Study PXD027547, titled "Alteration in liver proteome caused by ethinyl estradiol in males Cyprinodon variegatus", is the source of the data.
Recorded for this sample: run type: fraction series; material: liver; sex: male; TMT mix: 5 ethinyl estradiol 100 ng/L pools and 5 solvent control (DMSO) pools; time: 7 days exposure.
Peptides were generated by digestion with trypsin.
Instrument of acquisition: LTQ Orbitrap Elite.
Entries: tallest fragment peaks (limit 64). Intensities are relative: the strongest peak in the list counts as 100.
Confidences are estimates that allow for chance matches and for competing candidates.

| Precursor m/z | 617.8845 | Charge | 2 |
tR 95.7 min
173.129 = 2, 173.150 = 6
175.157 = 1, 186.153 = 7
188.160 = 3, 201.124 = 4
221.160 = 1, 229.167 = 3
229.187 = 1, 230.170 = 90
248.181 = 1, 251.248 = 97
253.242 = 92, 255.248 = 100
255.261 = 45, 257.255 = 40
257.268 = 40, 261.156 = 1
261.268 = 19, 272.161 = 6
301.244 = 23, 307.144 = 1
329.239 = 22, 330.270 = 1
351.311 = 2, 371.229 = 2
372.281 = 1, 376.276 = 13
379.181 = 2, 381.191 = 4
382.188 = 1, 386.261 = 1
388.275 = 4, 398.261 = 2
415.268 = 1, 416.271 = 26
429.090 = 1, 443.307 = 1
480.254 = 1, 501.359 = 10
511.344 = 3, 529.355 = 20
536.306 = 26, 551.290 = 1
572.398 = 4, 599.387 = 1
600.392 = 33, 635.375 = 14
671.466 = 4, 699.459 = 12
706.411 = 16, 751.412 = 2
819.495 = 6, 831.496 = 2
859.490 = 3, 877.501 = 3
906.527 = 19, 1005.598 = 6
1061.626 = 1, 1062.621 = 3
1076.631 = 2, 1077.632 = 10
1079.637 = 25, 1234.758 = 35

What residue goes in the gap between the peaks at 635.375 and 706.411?
The gap equals 71.036 and corresponds to alanine (A), which has a residue mass of 71.037.

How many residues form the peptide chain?
Residues: 7.

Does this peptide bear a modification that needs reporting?
Yes, it has a TMT 6/10/11-plex tag on the N-terminus, carbamidomethylation on C6 and a TMT 6/10/11-plex tag on K7.

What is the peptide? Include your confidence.
(tmt)-VSLAVC(cam)K(tmt)
Assignment confidence: very high, 99%

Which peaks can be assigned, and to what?
230.170  tag ion
1234.758  parent
600.392  b4
416.271  b2
536.306  y2
301.244  a1
329.239  b1
529.355  b3
906.527  y6
706.411  y4
635.375  y3
376.276  y1
699.459  b5
501.359  a3
819.495  y5
272.161  int. SLA
388.275  a2
572.398  a4
671.466  a5
859.490  b6
511.344  b3-H2O
831.496  a6
398.261  b2-H2O
371.229  int. SLAV

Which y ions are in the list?
y1, y2, y3, y4, y5 and y6.

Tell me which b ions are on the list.
b1, b2, b3, b4, b5 and b6.